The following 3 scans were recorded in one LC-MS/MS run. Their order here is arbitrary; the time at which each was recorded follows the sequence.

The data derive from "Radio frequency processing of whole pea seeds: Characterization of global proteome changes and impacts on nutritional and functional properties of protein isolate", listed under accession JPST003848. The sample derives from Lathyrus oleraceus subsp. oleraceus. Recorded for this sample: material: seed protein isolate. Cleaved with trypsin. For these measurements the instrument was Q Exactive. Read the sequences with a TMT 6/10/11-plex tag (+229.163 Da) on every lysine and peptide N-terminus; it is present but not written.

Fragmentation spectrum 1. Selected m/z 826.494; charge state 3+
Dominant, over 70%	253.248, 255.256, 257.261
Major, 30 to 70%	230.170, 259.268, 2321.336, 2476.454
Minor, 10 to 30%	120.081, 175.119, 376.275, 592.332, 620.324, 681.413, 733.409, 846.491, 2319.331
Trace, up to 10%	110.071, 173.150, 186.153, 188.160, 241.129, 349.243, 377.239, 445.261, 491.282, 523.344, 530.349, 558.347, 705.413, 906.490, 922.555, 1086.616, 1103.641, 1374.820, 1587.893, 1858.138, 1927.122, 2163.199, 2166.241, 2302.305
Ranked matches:
* FNEIITRPLLEGALGTFK | 0.99
Fragment matches:
ion	m/z
y1	376.275
y2	523.344
y4	681.413
y7	922.555
y11	1374.820
y15	1858.138
b1	377.239
b2	491.282
b3	620.324
b4	733.409
b5	846.491
b7	1103.641
b7-NH3	1086.616
a1	349.243
a3	592.332
a4	705.413
imm F	120.081
intact tag	230.170
Retention time: 81.7 min

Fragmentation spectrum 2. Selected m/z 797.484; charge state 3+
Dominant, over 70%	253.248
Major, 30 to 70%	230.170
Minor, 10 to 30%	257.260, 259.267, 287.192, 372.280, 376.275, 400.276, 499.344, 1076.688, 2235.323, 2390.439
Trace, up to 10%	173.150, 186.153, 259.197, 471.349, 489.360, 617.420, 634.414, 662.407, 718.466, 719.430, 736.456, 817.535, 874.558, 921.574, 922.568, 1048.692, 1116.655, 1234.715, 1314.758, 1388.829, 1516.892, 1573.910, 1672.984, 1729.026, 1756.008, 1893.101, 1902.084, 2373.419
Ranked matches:
* GIVYGKPTNQGVTQLK | 0.99
Fragment matches:
ion	m/z
y1	376.275
y2	489.360
y3	617.420
y4	718.466
y5	817.535
y6	874.558
y8	1116.655
y10	1314.758
y12	1729.026
b1	287.192
b2	400.276
b3	499.344
b4	662.407
b5	719.430
b6	1076.688
b9	1388.829
b10	1516.892
b11	1573.910
b12	1672.984
b14	1902.084
b13-H2O	1756.008
a1	259.197
a2	372.280
a3	471.349
a4	634.414
a6	1048.692
p	2390.439
intact tag	230.170
Retention time: 49.2 min

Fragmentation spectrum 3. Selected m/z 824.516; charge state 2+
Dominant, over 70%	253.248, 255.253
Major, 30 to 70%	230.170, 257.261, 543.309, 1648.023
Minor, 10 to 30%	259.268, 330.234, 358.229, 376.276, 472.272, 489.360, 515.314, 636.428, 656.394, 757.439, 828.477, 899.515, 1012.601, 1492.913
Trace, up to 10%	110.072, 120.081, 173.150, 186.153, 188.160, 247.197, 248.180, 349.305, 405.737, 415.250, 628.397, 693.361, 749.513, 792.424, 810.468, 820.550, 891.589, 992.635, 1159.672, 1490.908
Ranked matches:
* QGGAITAALFLK | 0.99
Fragment matches:
ion	m/z
y1	376.276
y2	489.360
y3	636.428
y4	749.513
y5	820.550
y6	891.589
y7	992.635
b1	358.229
b2	415.250
b3	472.272
b4	543.309
b5	656.394
b6	757.439
b7	828.477
b8	899.515
b9	1012.601
b10	1159.672
b7-H2O	810.468
a1	330.234
a4	515.314
a5	628.397
p	1648.023
imm F	120.081
intact tag	230.170
Retention time: 70.0 min